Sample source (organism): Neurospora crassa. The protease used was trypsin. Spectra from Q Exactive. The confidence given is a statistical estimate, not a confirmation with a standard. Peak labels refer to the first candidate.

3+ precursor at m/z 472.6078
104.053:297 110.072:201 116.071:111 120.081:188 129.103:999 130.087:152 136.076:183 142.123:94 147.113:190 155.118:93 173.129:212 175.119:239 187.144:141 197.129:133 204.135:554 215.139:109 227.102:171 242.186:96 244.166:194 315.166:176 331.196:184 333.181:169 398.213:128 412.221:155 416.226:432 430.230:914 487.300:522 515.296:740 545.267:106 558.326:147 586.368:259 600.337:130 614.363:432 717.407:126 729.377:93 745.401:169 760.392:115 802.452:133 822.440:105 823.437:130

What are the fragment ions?
y1 +K 147.11, y2 +G 204.14, y3 +E 333.18, y4 +P 430.23, y5 +K 558.33, y7 +ML 802.45, b4 416.23, b5 +V 515.30, b6 +V 614.36, b7 +M 745.40, y1-H2O 129.10, y1-NH3 130.09, y3-H2O 315.17, y4-H2O 412.22, b4-H2O 398.21, a5 487.30, a6 586.37, a7 717.41, internal PE 227.10, internal LK 242.19, imm M 104.05

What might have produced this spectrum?
RATSVVMLKPEGK, probability 99%